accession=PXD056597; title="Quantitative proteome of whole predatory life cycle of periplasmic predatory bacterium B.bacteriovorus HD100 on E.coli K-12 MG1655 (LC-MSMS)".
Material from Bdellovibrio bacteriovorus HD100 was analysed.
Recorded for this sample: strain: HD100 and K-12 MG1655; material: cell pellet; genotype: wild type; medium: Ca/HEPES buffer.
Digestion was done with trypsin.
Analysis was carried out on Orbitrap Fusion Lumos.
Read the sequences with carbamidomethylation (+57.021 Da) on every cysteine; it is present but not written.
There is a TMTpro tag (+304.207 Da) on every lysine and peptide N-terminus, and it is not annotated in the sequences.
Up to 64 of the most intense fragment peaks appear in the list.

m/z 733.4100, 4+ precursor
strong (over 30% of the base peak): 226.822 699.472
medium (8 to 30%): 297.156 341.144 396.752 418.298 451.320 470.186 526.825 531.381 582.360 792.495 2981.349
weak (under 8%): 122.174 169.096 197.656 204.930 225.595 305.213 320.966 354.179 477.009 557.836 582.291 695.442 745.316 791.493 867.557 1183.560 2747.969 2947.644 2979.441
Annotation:
451.320: y1 +K
582.360: y2 +M
695.442: y3 +L
792.495: y4 +P
396.752: y4 2+
418.298: b1 +I
531.381: b2 +L
699.472: b4 +PA
867.557: b6 +PA
169.096: internal PA
297.156: internal PAQ
341.144: internal PDQ
354.179: internal PAQG
470.186: internal PDQE
582.291: internal PAQGLD
305.213: tag ion
Possible sequences: {"ILPAPAQGLDFELPDQEPLMK": "good, 90%"}
Mods: only the fixed ones; Formula: C122[13C]14H218N26[15N]4O38S; Monoisotopic mass: 2929.6120 Da; Bond coverage: 8 of 20; Protein match: Methyltransferase (Bd1206, Q6MNN8); Protein's organism: Bdellovibrio bacteriovorus; Precursor neutral mass: 2929.611 Da; Residues whose order the peaks leave open: P3-A4, P5-A6, Q7-E17